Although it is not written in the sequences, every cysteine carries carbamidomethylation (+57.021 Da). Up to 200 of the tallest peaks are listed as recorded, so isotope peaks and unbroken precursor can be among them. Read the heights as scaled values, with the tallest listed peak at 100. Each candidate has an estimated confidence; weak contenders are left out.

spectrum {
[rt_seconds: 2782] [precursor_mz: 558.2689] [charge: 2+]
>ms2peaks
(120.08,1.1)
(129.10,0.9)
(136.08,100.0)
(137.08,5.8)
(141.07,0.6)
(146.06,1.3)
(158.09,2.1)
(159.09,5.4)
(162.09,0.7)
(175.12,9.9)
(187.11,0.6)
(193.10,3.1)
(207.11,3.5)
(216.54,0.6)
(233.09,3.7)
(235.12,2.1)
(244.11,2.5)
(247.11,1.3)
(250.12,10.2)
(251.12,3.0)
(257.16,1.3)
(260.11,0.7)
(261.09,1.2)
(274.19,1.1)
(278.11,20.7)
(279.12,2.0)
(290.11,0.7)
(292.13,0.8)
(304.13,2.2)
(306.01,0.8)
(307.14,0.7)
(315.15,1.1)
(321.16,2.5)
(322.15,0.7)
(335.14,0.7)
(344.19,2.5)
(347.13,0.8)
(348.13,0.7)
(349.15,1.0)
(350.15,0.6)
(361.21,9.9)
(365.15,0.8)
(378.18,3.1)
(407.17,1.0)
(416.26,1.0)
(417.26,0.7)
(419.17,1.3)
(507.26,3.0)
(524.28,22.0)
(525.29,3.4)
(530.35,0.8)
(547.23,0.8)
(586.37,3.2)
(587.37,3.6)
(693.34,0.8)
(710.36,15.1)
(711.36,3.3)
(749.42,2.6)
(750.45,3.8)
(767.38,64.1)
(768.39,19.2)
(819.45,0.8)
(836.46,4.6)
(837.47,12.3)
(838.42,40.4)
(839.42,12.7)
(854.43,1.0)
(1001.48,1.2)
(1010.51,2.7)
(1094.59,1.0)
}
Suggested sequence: GGYAGWYSVR
Match probability: 99%
Intensity explained: 81%
Cleavages seen: 7 of 9
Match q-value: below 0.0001
From protein: Methionine--tRNA ligase (metG, Q57DD3)
Protein positions: 121-130
Residues whose order the peaks leave open: Y7-S8
Peak identities: imm(Y) at 136.08, imm(Y) 13C at 137.08, y1-NH3 at 158.09, y1 at 175.12, int SV at 187.11, int GW at 244.11, a3 at 250.12, a3 13C at 251.12, y2-NH3 at 257.16, b3-H2O at 260.11, y2 at 274.19, b3 at 278.11, b3 13C at 279.12, int GYA at 292.13, int AGW at 315.15, a4 at 321.16, int WY-CO at 322.15, y3-NH3 at 344.19, b4 at 349.15, int WY at 350.15, int GWY at 407.17, y4-NH3 at 507.26, y4 at 524.28, y4 13C at 525.29, y5-NH3 at 693.34, y5 at 710.36, y5 13C at 711.36, y6 at 767.38, y6 13C at 768.39, y7 at 838.42, y7 13C at 839.42, y8 at 1001.48

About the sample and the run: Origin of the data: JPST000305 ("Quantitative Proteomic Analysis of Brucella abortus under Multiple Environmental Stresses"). The sample under study is from Brucella abortus. Brucella abortus was exposed for 3 h to seven single stresses (serum, nutrient starvation, acid/heat/salt/osmotic, peroxide/nitric oxide, oxygen deficiency, iron limitation, polymyxin B) and a combined multi-stress, then compared with a control grown in tryptic soy broth. Label-free proteomics quantified the proteome changes, with two biological and two technical replicates per condition. Recorded for this sample: strain: 104-M; material: cells. Digestion enzyme: trypsin. The experiment used Q Exactive as its mass spectrometer.